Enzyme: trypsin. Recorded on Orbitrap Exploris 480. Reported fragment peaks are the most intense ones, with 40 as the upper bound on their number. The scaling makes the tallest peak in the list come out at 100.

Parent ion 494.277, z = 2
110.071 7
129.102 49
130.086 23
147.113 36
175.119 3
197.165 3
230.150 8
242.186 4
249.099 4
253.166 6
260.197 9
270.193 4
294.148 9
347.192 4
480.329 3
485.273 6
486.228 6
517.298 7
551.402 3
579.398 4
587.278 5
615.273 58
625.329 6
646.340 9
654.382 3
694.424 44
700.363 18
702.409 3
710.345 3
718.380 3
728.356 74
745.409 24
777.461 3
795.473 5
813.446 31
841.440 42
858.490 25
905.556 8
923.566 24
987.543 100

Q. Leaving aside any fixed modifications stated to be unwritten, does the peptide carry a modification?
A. Nope.

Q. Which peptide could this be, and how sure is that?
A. ERAEELLK [near certain]

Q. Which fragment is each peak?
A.
ion	m/z
p	987.543
b(6)	728.356
b(5)	615.273
y(1)-H2O	129.102
b(7)	841.440
y(1)	147.113
a(7)	813.446
y(1)-NH3	130.086
a(6)	700.363
y(2)	260.197
p-H2O²⁺	485.273
b(4)	486.228
a(5)	587.278
y(2)-H2O	242.186
b(6)-H2O	710.345
y(6)	702.409
Likely co-fragmented peptide: LRPIVDM[+15.9949]K, 2+, precursor 494.29. Ions: b(2) 270.193, y(2) 294.148, b(4) 480.329, b(5) 579.398, b(6) 694.424, y(6) 718.380